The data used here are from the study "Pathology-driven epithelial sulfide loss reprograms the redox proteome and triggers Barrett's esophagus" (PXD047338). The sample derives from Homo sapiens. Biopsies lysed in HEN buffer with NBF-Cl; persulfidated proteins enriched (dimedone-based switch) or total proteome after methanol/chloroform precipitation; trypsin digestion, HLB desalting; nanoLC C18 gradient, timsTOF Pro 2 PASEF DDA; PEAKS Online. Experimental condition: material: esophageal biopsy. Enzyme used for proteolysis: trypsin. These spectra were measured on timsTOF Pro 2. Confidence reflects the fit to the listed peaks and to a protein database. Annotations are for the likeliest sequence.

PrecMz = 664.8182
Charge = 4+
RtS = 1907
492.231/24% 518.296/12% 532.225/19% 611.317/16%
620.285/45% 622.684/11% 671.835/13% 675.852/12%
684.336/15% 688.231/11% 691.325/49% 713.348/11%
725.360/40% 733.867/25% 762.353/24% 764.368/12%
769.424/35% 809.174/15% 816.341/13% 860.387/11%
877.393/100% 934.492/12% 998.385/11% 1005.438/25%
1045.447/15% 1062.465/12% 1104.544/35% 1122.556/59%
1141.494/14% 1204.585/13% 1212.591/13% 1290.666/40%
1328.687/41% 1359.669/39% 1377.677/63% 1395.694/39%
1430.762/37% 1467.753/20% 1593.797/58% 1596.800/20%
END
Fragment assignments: 492.23: y4; 620.29: y5; 691.33: y6; 762.35: y7; 877.39: y8; 1005.44: y9; 1062.47: y10; 684.34: b6; 934.49: b8; 1122.56: b10; 611.32: b11(2+); 1395.69: b13; 733.87: b14(2+); 1045.45: y10-NH3; 1104.54: b10-H2O; 1204.59: b11-NH3; 1290.67: b12-H2O; 1377.68: b13-H2O; 725.36: b14-NH3(2+)
Putative peptide: RLDQGNLHTSVSSAQGQDAAQSEEK (prob. 0.99)
Mods: none | Precursor mass error: -1.8 ppm | Protein match: Cornulin (CRNN, Q9UBG3) | Location: 454-478 | Species: Homo sapiens | Measured neutral mass: 2655.244 Da | Cleavage: one end was not made by the enzyme